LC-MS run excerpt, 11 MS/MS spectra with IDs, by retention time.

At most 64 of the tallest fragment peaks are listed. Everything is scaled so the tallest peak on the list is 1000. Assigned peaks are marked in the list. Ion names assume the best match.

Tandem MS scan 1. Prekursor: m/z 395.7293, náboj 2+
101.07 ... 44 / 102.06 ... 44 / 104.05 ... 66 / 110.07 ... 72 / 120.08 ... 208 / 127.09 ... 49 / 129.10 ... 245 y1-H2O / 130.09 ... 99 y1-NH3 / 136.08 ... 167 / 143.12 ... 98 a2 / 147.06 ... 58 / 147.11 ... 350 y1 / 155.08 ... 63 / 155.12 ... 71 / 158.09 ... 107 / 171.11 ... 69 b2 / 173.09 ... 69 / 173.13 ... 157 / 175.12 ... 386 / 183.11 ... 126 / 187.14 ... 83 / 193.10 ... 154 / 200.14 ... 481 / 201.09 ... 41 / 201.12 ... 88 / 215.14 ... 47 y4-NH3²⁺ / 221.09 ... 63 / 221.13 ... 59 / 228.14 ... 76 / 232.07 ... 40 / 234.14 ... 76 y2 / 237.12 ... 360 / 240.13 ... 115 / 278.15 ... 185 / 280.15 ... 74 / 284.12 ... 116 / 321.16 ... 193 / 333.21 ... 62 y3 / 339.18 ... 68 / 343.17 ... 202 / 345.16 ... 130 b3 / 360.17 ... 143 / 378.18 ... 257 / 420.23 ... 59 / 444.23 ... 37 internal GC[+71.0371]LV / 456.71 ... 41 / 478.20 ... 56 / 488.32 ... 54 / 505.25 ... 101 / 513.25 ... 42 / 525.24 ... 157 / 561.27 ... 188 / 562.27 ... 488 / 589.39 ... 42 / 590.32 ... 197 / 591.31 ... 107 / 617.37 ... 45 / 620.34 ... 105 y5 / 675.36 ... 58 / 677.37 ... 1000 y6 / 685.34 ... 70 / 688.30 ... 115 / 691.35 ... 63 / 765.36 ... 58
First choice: IGC[+71.0371]LVSK, 0.90
Protein: Aminotransferase (Celly_0582, F0RAM4)

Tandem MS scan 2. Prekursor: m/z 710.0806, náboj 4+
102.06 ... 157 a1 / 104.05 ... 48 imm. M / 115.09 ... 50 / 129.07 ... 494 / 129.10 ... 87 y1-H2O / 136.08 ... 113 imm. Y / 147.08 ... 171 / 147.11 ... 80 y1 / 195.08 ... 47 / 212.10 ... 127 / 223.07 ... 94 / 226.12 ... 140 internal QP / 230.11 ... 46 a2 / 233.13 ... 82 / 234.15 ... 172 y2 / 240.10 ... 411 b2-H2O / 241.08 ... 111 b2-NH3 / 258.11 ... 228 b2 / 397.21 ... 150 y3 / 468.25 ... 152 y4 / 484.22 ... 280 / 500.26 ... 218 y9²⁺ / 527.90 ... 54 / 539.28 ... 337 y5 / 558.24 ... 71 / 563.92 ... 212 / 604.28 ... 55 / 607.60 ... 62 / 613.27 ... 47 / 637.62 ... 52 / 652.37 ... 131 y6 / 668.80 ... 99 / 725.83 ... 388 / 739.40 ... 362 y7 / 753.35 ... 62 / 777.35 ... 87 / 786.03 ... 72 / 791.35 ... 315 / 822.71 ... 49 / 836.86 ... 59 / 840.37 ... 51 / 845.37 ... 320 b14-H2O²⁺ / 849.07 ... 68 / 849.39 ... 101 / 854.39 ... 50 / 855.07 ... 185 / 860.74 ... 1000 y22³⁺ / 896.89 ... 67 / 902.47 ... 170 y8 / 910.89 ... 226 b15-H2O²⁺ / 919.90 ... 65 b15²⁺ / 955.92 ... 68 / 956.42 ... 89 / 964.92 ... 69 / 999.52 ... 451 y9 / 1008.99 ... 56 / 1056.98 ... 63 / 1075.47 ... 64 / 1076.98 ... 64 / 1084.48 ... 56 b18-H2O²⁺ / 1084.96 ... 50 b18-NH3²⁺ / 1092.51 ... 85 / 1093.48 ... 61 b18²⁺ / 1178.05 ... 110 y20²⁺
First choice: EQPQTTHADRYHENMPYSIAAYSK, 0.99
Matched intensity: 57%
Bonds covered: 11 of 23
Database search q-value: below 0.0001
Protein: Peptidase M1 membrane alanine aminopeptidase (Celly_1304, F0RH91)
Stretches of unproven order: E1-Q2, P3-Q4, T5-M15

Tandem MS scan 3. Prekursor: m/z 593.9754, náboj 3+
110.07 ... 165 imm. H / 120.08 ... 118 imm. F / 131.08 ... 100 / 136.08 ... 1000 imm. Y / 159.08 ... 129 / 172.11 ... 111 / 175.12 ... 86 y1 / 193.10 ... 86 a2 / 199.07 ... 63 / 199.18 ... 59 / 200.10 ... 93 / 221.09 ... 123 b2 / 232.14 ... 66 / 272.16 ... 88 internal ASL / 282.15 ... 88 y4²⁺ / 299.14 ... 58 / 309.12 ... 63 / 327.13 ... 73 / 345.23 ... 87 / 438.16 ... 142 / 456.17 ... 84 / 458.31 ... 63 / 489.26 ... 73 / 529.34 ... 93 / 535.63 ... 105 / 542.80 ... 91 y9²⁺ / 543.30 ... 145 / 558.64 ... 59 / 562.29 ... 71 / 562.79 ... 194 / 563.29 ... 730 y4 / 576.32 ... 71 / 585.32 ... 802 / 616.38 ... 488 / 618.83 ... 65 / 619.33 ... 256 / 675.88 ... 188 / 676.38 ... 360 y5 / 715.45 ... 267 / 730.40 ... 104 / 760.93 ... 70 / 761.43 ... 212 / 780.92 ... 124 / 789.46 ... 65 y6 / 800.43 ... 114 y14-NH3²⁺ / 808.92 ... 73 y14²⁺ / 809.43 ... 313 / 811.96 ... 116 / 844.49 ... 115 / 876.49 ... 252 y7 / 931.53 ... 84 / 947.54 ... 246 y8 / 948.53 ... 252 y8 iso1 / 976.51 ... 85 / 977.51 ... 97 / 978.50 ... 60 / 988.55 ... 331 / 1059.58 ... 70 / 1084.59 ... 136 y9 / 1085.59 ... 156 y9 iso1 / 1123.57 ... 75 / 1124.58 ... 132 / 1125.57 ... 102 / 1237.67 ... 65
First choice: YGTFNLHASLLPQYR, 0.90
Matched intensity: 40%
Bonds covered: 9 of 14
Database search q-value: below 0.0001
Protein: Methionyl-tRNA formyltransferase (fmt, F0REI1)
Stretches of unproven order: T3-L6, P12-Y14

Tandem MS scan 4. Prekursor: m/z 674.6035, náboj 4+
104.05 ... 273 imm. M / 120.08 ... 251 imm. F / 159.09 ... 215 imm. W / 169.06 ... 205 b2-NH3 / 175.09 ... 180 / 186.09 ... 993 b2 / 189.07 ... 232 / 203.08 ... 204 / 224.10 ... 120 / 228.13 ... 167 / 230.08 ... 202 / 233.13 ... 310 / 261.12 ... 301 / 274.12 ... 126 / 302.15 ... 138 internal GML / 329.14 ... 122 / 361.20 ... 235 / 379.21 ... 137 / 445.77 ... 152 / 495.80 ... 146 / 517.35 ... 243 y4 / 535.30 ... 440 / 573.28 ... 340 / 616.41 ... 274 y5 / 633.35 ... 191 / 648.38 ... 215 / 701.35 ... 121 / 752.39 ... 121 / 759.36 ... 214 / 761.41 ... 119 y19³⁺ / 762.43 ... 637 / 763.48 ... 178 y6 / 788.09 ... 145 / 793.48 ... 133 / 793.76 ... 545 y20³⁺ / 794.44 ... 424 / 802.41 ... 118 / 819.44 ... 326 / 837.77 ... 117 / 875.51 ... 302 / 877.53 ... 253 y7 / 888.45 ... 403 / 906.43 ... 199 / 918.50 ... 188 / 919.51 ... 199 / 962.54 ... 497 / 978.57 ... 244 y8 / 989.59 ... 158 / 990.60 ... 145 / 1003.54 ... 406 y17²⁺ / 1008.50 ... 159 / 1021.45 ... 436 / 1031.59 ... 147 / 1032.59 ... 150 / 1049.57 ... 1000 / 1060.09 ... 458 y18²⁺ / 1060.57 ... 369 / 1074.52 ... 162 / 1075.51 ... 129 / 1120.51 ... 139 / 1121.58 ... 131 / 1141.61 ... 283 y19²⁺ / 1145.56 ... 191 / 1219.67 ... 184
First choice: ANMPYITERWPGGMLTNFVTIRK, 0.90
Matched intensity: 31%
Bonds covered: 10 of 22
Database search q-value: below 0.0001
Protein: Small ribosomal subunit protein uS2 (rpsB, F0RC28)
Stretches of unproven order: A1-N2, T7-L15, T20-K23
Likely also present: NDVDFWPDWR (2+, m/z 675.30): b2 230.08, b3 329.14, y2 361.20, y4 573.28, y5 759.36, y6 906.43, y7 1021.45

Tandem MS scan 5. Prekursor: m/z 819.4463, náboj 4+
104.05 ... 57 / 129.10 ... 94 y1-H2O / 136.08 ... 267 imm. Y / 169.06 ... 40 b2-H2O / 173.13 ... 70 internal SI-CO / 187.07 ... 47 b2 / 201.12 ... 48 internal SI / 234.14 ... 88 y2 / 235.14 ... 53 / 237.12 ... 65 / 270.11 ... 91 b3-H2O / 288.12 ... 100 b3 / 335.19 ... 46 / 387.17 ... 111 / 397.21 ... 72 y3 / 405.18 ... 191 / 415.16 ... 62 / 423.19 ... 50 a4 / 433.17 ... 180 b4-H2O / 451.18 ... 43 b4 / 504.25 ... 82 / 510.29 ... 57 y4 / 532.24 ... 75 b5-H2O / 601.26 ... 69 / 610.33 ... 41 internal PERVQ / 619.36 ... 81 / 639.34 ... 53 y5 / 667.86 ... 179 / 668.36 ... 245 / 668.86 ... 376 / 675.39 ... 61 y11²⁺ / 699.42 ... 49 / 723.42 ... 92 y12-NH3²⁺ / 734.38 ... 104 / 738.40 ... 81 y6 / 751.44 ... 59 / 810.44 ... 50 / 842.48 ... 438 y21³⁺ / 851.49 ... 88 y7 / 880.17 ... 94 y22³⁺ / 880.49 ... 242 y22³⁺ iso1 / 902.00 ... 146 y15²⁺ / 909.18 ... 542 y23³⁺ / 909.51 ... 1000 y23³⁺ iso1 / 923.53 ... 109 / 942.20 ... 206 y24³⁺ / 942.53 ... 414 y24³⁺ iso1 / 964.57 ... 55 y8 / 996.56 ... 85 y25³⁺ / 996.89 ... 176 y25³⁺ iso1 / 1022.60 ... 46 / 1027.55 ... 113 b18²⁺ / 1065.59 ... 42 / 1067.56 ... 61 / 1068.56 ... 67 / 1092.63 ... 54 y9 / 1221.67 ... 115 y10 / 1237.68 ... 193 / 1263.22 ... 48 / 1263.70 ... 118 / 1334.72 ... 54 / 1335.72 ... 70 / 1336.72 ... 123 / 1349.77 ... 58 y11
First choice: EGTYVSIPERVQIPENIKEQLIVELYSK, 0.99
Matched intensity: 66%
Bonds covered: 17 of 27
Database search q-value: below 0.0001
Protein: Small ribosomal subunit protein uS4 (rpsD, F0RF17)
Stretches of unproven order: E1-G2, P8-I13, P14-I17, S27-K28

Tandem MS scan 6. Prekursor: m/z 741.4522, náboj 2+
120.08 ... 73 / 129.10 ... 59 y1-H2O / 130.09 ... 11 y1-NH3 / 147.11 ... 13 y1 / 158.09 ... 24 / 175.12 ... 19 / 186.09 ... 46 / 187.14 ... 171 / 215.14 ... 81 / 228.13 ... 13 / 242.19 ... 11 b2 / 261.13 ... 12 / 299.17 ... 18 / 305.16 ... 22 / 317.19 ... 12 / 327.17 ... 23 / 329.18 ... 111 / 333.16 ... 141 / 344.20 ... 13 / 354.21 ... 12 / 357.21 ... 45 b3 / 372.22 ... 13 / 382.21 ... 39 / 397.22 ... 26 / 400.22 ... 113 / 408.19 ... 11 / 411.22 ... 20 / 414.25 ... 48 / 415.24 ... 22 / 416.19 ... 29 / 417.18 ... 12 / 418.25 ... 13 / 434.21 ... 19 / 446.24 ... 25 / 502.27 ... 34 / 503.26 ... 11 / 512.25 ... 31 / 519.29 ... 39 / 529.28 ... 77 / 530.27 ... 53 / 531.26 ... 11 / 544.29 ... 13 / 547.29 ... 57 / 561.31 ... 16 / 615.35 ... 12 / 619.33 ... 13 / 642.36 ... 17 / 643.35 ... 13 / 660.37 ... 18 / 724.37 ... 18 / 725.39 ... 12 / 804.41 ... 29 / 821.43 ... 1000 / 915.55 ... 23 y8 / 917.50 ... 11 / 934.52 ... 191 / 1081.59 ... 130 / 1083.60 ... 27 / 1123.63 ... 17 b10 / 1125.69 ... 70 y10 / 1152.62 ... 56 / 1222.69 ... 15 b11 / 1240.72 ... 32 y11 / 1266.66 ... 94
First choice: KIDPITQVLDVIK, 0.90
Matched intensity: 9%
Bonds covered: 6 of 12
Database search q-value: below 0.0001
Protein: Pyruvate dehydrogenase E1 component subunit alpha (pdhA, F0REB7)
Stretches of unproven order: K1-I2, P4-I5, T6-D10
Likely also present: TINAFIPYFPAAR (2+, m/z 740.90): y1 175.12, b2 215.14, b3 329.18, b4 400.22, y4 414.25, b5 547.29, y5 561.31, b6 660.37, y6 724.37, y7 821.43, y8 934.52, y9 1081.59, y10 1152.62, y11 1266.66

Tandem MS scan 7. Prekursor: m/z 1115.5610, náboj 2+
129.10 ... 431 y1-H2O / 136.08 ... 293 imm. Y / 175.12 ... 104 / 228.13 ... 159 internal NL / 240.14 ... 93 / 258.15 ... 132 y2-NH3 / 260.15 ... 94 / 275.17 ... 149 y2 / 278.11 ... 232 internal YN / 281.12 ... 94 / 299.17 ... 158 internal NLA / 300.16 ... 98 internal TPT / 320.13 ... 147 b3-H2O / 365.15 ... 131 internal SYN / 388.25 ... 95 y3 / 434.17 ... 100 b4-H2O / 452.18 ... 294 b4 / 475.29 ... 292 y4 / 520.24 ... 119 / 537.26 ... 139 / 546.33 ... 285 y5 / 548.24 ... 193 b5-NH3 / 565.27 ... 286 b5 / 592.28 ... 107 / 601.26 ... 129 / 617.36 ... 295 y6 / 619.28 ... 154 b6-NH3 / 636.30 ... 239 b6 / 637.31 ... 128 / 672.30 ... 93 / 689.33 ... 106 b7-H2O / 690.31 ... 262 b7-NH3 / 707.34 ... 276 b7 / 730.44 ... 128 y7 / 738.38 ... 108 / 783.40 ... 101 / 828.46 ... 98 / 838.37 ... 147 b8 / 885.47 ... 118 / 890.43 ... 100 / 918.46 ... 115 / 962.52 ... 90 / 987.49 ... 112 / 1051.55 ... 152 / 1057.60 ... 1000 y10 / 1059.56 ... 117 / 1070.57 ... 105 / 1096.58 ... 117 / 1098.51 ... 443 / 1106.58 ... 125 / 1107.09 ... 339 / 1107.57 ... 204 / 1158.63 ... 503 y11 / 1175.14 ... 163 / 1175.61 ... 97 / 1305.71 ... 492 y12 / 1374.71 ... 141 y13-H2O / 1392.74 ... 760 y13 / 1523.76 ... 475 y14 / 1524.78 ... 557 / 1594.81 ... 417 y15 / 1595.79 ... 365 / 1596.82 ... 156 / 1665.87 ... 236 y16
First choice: SSYNLAAMSFTPTEIAASIQK, 0.99
Matched intensity: 65%
Bonds covered: 14 of 20
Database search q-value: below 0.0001
Protein: L-threonine 3-dehydrogenase (Celly_1574, F0R9R6)
Stretches of unproven order: S1-N4, P12-E14, Q20-K21

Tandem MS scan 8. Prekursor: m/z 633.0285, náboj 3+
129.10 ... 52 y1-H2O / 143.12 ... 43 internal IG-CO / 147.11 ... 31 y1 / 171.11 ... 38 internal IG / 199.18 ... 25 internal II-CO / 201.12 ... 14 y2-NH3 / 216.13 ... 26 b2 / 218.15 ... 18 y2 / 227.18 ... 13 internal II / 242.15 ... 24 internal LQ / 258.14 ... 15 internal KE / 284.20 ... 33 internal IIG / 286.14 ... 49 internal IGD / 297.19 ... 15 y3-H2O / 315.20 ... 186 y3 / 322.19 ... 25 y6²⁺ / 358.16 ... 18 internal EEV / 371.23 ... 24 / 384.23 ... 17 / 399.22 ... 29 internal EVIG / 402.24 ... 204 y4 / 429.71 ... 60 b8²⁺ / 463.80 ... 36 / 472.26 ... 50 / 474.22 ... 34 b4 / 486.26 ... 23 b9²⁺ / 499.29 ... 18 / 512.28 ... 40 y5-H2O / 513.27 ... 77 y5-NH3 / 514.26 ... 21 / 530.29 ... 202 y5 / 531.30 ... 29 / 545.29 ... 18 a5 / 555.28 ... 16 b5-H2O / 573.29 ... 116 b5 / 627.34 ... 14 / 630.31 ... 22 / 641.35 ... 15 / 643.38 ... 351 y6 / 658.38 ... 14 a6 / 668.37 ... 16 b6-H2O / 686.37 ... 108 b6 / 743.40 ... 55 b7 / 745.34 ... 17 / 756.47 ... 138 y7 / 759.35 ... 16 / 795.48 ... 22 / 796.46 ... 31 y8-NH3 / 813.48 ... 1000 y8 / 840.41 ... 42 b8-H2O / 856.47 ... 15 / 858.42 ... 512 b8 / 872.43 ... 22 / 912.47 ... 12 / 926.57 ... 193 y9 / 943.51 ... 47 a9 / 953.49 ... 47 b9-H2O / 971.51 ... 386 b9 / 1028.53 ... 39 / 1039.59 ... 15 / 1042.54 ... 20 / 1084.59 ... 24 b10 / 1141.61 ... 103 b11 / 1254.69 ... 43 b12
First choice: SKEEVIGDIIGLLQSPAK, 0.99
Matched intensity: 92%
Bonds covered: 15 of 17
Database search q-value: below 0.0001
Protein: Large ribosomal subunit protein uL10 (rplJ, F0RA32)
Stretches of unproven order: S1-K2

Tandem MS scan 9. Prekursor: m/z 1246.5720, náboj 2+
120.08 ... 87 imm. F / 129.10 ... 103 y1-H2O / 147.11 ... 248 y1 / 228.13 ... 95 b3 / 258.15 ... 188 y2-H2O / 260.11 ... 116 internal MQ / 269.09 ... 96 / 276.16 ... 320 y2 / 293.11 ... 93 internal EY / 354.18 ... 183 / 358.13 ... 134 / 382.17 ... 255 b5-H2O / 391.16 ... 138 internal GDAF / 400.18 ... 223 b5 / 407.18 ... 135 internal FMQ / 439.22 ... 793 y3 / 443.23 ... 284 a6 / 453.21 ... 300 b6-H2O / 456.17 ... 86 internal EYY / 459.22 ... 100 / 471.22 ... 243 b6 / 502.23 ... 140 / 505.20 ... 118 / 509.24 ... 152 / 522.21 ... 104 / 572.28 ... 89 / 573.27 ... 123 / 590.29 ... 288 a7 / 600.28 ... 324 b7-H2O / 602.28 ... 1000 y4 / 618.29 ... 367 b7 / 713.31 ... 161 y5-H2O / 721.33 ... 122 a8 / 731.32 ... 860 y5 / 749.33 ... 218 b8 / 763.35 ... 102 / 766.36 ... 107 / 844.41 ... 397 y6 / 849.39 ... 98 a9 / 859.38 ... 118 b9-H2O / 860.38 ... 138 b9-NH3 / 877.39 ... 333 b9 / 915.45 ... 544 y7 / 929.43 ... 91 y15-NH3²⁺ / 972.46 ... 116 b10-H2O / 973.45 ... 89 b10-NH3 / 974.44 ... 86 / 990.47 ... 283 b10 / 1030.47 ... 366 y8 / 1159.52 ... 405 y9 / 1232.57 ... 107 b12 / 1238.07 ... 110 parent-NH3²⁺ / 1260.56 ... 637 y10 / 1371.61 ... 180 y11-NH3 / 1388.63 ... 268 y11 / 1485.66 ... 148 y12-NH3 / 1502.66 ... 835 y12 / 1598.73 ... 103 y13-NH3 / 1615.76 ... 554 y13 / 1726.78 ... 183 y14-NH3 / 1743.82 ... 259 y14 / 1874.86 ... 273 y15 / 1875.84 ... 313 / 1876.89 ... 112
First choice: GGIGDAFMQLNQTEDALEYYEK, 0.99
Matched intensity: 87%
Bonds covered: 18 of 21
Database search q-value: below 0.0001
Protein: Tetratricopeptide TPR_2 repeat-containing protein (Celly_0260, F0RH57)
Stretches of unproven order: G1-I3, G4-D5

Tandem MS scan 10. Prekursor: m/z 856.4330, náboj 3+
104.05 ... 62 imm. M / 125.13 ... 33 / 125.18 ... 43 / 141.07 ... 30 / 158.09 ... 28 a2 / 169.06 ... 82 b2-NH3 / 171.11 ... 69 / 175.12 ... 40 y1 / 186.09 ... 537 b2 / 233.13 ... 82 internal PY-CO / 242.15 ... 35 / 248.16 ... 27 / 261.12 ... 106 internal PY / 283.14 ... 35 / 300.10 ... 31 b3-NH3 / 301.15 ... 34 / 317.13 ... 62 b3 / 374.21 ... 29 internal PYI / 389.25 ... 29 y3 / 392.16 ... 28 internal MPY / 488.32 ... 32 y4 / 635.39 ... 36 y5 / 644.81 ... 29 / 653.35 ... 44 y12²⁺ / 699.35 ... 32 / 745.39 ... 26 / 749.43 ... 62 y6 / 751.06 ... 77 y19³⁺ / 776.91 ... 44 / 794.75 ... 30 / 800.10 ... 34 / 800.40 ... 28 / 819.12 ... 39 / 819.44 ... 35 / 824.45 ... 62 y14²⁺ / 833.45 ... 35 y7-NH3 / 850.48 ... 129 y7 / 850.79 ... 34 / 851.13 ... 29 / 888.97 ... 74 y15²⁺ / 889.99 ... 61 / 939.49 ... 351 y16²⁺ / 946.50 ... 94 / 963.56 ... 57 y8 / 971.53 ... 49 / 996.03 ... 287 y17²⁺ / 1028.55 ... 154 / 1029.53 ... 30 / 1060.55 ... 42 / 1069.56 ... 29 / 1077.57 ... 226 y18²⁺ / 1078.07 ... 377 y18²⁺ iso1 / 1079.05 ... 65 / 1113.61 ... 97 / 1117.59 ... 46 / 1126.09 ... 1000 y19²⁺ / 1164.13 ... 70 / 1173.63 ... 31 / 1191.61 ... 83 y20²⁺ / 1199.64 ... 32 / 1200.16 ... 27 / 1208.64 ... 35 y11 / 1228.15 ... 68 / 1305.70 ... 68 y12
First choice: ANMPYITERWPGGMLTNFVTIR, 0.99
Matched intensity: 73%
Bonds covered: 16 of 21
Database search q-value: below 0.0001
Protein: Small ribosomal subunit protein uS2 (rpsB, F0RC28)
Stretches of unproven order: A1-N2, R9-W10, G12-M14, T20-I21
Likely also present: IGATAVNYLLHEILNPKENMVTK (3+, m/z 856.80): b2 171.11, b3 242.15, y2 248.16, y8 946.50, y9 1060.55, y10 1173.63

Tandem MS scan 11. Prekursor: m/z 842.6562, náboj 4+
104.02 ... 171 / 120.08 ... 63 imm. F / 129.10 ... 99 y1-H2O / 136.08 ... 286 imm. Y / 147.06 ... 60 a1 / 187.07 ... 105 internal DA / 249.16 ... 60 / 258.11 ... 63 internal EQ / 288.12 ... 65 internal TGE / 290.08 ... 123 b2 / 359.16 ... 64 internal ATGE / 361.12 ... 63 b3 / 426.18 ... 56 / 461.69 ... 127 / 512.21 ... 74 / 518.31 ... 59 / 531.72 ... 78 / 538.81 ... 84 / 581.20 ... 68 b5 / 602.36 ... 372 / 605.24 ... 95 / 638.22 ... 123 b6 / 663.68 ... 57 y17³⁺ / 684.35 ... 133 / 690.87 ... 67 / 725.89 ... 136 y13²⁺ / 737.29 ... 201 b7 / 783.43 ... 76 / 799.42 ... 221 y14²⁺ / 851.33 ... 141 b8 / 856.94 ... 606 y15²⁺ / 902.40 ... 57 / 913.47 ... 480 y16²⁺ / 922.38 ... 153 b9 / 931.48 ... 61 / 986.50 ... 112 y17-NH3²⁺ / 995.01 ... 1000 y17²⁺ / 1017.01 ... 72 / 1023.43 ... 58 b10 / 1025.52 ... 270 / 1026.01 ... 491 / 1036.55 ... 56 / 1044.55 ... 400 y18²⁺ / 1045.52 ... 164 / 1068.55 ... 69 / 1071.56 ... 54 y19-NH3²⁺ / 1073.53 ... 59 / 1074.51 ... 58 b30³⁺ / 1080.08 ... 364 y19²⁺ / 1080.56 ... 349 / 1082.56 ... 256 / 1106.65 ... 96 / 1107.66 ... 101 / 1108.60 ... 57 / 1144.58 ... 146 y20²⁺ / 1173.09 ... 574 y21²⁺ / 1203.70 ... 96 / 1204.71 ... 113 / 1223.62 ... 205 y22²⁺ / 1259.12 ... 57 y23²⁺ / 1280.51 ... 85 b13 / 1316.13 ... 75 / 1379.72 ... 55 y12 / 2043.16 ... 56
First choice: C[+71.0371]DAGYGVNATGEAVYLDFASAIERYGKEQAK, 0.90
Protein: succinate dehydrogenase (Celly_1407, F0RHX0)

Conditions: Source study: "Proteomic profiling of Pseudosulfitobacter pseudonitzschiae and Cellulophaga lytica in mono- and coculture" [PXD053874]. The study covers Cellulophaga lytica and Pseudosulfitobacter pseudonitzschiae. Conditions of this sample: material: cells from agar colonies; medium: RMAR agar (1.2% agar). The sample was digested using trypsin. MS/MS on Orbitrap Exploris 480, fragmentation by HCD.